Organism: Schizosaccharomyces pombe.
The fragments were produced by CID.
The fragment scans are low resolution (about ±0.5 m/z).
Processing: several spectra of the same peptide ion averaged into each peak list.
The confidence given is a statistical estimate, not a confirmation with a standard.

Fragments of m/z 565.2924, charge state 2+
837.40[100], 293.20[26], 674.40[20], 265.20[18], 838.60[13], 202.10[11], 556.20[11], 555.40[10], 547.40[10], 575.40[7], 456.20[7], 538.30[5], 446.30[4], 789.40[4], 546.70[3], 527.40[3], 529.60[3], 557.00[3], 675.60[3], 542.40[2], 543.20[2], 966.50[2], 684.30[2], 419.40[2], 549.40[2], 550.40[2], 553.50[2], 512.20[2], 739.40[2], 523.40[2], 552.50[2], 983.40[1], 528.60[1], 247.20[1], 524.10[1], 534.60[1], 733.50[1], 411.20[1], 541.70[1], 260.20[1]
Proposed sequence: YEYVESVIK
Assignment confidence: 0.99
PTMs: none | Formula: C53H80N10O17 | Theoretical neutral mass: 1128.5703 Da | Explained intensity: 77% | Bond coverage: 6 of 8 | Protein: Brefeldin A resistance protein (bfr1, P41820) | Position in protein: 996-1004 | Protein's organism: Schizosaccharomyces pombe
Matched peaks:
837.40[100] (y7), 293.20[26] (b2), 674.40[20] (y6), 265.20[18] (a2), 838.60[13] (y7 13C), 202.10[11] (?), 556.20[11] (precursor-H2O 2+), 555.40[10] (b4), 547.40[10] (?), 575.40[7] (y5), 456.20[7] (b3), 538.30[5] (?), 446.30[4] (y4), 789.40[4] (?), 546.70[3] (?), 527.40[3] (?), 529.60[3] (?), 557.00[3] (?), 675.60[3] (y6 13C), 542.40[2] (?), 543.20[2] (?), 966.50[2] (y8), 684.30[2] (b5), 419.40[2] (y7 2+), 549.40[2] (?), 550.40[2] (?), 553.50[2] (?), 512.20[2] (?), 739.40[2] (?), 523.40[2] (?), 552.50[2] (?), 983.40[1] (?), 528.60[1] (?), 247.20[1] (?), 524.10[1] (?), 534.60[1] (?), 733.50[1] (?), 411.20[1] (?), 541.70[1] (?), 260.20[1] (y2)